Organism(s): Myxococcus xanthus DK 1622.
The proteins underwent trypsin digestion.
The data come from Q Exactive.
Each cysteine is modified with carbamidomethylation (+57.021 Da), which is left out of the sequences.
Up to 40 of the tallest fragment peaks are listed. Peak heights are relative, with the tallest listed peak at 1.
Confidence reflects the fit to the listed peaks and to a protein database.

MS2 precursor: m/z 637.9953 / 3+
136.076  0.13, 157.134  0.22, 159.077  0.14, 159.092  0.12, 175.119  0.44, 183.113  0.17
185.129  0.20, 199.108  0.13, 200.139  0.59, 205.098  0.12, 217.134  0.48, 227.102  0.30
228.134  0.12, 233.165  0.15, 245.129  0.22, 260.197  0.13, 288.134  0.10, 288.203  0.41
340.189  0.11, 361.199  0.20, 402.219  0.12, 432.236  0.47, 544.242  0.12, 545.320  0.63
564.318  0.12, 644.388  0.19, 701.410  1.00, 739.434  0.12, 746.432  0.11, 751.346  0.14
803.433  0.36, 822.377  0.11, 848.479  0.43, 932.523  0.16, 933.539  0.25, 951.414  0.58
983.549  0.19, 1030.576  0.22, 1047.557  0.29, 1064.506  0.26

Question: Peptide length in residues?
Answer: 17 amino acid residues.

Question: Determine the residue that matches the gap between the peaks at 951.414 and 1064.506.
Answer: The step is 113.092; leucine or isoleucine (L/I) has residue mass 113.084 and matches it.

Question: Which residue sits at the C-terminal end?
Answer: Arginine (R)

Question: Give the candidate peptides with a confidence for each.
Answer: LAEANHDAELFGVLAWR
Assignment confidence: confident

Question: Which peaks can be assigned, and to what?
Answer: {"y1 +R": 175.119, "y2 +W": 361.199, "y3 +A": 432.236, "y4 +L": 545.320, "y5 +V": 644.388, "y6 +G": 701.410, "y7 +F": 848.479, "b2 +LA": 185.129, "b8": 822.377, "b9 +E": 951.414, "b10 +L": 1064.506, "a2": 157.134, "internal-FG": 205.098, "Imm-W": 159.092}